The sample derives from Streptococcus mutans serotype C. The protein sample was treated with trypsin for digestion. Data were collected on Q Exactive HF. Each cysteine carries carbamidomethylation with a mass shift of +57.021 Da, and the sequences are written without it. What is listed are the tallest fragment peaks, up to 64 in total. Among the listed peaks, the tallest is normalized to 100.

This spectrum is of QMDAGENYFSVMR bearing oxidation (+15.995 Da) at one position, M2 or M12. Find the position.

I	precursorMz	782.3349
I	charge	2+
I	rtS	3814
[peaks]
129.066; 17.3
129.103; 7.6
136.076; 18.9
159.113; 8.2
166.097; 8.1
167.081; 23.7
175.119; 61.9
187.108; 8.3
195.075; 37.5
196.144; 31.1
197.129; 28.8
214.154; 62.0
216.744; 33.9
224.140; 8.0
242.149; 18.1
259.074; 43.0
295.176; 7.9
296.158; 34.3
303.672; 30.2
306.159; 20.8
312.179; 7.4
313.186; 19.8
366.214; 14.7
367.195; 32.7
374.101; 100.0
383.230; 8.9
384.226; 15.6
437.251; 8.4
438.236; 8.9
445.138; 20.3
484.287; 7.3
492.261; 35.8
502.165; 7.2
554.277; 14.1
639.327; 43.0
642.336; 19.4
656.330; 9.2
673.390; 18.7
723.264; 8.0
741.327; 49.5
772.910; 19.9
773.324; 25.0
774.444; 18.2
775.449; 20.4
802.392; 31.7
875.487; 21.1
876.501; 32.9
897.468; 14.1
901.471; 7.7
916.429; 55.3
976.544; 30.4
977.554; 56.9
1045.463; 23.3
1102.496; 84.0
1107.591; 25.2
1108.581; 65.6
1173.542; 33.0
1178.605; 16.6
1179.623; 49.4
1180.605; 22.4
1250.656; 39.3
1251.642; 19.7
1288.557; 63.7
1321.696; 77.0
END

With the modification on M2 there is a fit to y7 at 916.429, y9 at 1102.496 and y11 at 1288.557; with it on M12 there is not. The location is M2: QM[Oxidation]DAGENYFSVMR.

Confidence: very high
Ions assigned:
mz,ion
136.076,imm Y
175.119,y1
259.074,b2-NH3
306.159,y2
374.101,b3-NH3
445.138,b4-NH3
492.261,y4
502.165,b5-NH3
639.327,y5
773.324,precursor-H2O^2
802.392,y6
916.429,y7
1102.496,y9
1173.542,y10
1288.557,y11
Likely co-fragmented peptide: QIAAAMTTTAVSGLAR/2 at m/z 781.42, with b2 242.149, b3 313.186, b4 384.226, y8 774.444, y10 976.544